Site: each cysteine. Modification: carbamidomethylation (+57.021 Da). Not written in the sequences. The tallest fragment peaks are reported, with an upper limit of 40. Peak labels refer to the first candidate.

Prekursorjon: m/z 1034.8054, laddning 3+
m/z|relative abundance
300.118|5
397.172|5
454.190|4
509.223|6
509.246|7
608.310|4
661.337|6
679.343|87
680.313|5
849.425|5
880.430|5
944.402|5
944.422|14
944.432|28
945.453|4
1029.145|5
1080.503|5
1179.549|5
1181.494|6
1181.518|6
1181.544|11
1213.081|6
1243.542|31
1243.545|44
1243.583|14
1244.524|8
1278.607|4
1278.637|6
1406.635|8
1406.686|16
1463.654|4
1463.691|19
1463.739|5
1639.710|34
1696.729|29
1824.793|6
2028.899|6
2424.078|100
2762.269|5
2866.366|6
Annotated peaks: y(10) at 944.42 | y(13) at 1243.54 | y(17) at 1639.71 | y(18) at 1696.73 | y(19) at 1824.79 | y(21) at 2028.90 | y(25) at 2424.08 | b(7) at 608.31 | b(8) at 679.34 | b(10) at 849.43 | b(14) at 1278.61 | b(15) at 1406.69 | b(16) at 1463.69 | y(10)-CH4SO at 880.43 | y(13)-CH4SO at 1179.55 | b(8)-H2O at 661.34 | int P[Oxidation]GE at 300.12 | int PP[Oxidation]GE at 397.17
Rank 1: GLP[Oxidation]GPP[Oxidation]GAP[Oxidation]GPQGFQGPP[Oxidation]GEP[Oxidation]GEP[Oxidation]GGSGPM[Oxidation]GPR, 15% or GLP[Oxidation]GPP[Oxidation]GAP[Oxidation]GPQGFQGPP[Oxidation]GEP[Oxidation]GEP[Oxidation]GGSGP[Oxidation]MGPR, 10% or GLP[Oxidation]GPP[Oxidation]GAP[Oxidation]GPQGFQGPP[Oxidation]GEP[Oxidation]GEP[Oxidation]GGSGPMGP[Oxidation]R, 10% or another sequence or form, 65%
Precursor neutral mass: 3101.394 Da

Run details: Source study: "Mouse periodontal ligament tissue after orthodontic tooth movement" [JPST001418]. The origin of the sample is Mus musculus. The study profiles the extracellular matrix proteome of mouse molar periodontal ligament and how it changes under mechanical loading. Orthodontic tooth movement was induced with a coil spring for 14 days, the contralateral molar served as control, and the mesial (compression) and distal (tension) sides of the ligament were laser-microdissected and analysed separately. Recorded for this sample: strain: C57BL/6J; material: periodontal ligament, distal side (tension); treatment: none (contralateral control molar); time: 14 days. Digested with trypsin. These spectra were measured on TripleTOF 5600.